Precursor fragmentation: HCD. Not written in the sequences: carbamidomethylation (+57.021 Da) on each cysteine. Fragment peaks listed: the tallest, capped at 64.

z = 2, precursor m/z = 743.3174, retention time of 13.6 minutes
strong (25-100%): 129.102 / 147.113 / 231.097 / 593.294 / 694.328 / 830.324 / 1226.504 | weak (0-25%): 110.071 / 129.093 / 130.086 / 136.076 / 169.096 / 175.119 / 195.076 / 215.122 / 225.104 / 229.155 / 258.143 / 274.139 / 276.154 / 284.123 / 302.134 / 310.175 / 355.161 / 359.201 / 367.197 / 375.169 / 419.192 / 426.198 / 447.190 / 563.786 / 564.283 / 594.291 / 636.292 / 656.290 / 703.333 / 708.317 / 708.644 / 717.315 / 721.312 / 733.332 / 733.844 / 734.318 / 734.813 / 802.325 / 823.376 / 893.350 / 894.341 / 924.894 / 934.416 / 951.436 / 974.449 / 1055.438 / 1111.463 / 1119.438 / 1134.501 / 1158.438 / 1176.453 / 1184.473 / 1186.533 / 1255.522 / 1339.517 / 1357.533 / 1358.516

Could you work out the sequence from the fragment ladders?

Precursor m/z 743.3174, charge 2+, neutral mass 1484.620 Da.

Reading from the C-terminal end, the y series starts at water plus a proton (19.018):
y1 147.113: +128.095 = K
y2 310.175: +163.062 = Y
y3 367.197: +57.022 = G
y5 593.294: +226.097 = perhaps E + P (order unknown)
y6 694.328: +101.034 = T
y7 823.376: +129.048 = E
y8 951.436: +128.060 = Q
y9 1111.463: +160.027 = C(+57.02)
y10 1226.504: +115.041 = D
y11 1357.533: +131.029 = M
From the end of the y ladder to the whole peptide (MH+): 128.09 = K

b series, N-terminal end first, starting from the mass of a proton (1.007):
b? 375.169: +374.162 = unidentified residues
b? 893.350: +518.181 = unidentified residues
b? 1119.438: +226.088 = perhaps E + P (order unknown)
b? 1176.453: +57.015 = G
b? 1339.517: +163.064 = Y
What is left from the last b ion to MH+ less water: 128.10 = K

These singly charged ions give only part of the sequence: KMDCQET[226.088 Da]GYK.

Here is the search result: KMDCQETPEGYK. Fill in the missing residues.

226.088 = PE (calculated 226.095)
Calculated mass 1484.628 Da; observed 1484.620 Da.

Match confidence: 0.99
Interpreted peaks: 129.102 y1-H2O, 694.328 y6, 231.097 internal ET, 593.294 y5, 147.113 y1, 1226.504 y10, 136.076 Y immonium, 734.813 parent-NH3^2, 367.197 y3, 1357.533 y11, 734.318 parent-H2O^2, 130.086 y1-NH3, 893.350 b7, 1111.463 y9, 375.169 b3, 1176.453 b10, 1119.438 b9, 823.376 y7, 1339.517 b11, 934.416 y8-NH3, 310.175 y2, 1158.438 b10-H2O, 284.123 internal PEG, 951.436 y8